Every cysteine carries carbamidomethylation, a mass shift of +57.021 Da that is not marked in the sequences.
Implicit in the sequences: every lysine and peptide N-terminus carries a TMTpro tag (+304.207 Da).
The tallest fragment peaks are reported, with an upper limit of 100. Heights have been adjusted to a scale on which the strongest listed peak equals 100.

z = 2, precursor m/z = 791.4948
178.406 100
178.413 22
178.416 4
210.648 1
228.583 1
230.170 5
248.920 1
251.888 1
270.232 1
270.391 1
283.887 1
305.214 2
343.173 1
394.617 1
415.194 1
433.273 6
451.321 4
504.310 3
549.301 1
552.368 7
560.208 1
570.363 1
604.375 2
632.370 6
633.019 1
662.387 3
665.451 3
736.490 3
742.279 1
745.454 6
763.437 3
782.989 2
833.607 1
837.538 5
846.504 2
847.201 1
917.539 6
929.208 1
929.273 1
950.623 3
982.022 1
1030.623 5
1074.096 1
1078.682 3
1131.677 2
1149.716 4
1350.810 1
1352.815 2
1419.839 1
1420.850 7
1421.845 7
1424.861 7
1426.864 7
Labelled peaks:
- y1+, 451.321
- y2+, 552.368
- y3+, 665.451
- y4+, 736.490
- y5+, 837.538
- y6+, 950.623
- y7+, 1078.682
- y8+, 1149.716
- b1+, 433.273
- b2+, 504.310
- b3+, 632.370
- b4+, 745.454
- b5+, 846.504
- b6+, 917.539
- b7+, 1030.623
- b8+, 1131.677
- a3+, 604.375
- p-NH3++, 782.989
- intact tag, 305.214
Putative IDs:
- QAQITALTK 99%
Modified residues: only the fixed ones
Matched intensity: 28%
Cleavages seen: 8 of 8
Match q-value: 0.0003
Source protein: FK506-binding protein 15 (FKBP15, Q5T1M5)
Location: 849-857
Taxon: Homo sapiens
Observed mass: 1580.975 Da
Termini: one end was not made by the enzyme
Residues whose order the peaks leave open: none

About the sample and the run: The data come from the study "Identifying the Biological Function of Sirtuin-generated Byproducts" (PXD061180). The sample is from Homo sapiens. The sample: strain: HCT116; material: cell lysate; extract: soluble fraction after 48-58 °C heat gradient; multiplexed treatments: water control, O-acetyl-ADP-ribose, ADP-ribose, nicotinamide, NAD, AMP (1 mM each). The digesting enzyme was trypsin. Instrument and fragmentation method: Orbitrap Fusion Lumos, HCD.